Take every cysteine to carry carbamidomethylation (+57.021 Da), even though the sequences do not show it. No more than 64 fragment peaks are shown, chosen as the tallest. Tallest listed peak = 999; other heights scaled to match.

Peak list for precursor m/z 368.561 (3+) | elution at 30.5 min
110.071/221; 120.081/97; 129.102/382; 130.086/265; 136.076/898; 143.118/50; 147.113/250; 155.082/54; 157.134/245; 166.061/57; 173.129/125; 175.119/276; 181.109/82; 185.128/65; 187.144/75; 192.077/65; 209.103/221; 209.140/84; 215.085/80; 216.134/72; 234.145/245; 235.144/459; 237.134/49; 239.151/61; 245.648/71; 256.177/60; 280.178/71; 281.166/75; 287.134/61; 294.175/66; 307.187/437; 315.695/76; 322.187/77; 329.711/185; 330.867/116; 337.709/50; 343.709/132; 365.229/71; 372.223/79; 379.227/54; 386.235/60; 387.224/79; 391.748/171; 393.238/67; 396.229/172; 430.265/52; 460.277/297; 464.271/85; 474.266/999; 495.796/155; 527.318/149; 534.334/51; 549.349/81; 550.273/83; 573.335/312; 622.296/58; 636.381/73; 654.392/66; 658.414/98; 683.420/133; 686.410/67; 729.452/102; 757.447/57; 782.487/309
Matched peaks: 147.113 y1 +K | 234.145 y2 +S | 430.265 y4 +PV | 527.318 y5 +P | 683.420 y6 +R | 782.487 y7 +V | 391.748 y7^2 | 460.277 y8^2 +H | 307.187 y8^3 | 495.796 y9^2 +A | 330.867 y9^3 | 185.128 b2 +LA | 322.187 b3 +H | 337.709 b6^2 +VRP | 386.235 b7^2 +P | 129.102 y1-18 | 130.086 y1-17 | 216.134 y2-18 | 280.178 b5-18^2 | 157.134 a2 | 393.238 HVR internal | 464.271 AHVR internal | 110.071 Imm-H
Best match: LAHVRPPVSK (prob. 99%)
Modified residues: none; Calculated mass: 1102.6611 Da; Backbone bonds with an ion: 9 of 9; Organism: Homo sapiens; Order not shown by the fragments: none

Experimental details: Sample origin: Homo sapiens. Recorded for this sample: clinical group: histologically normal; time: adult; material: ovary; extract: SDS-PAGE gel protein fractionation; method: gel fractionation, LTQ Orbitrap Elite; fraction: 10. The fragmentation method was HCD.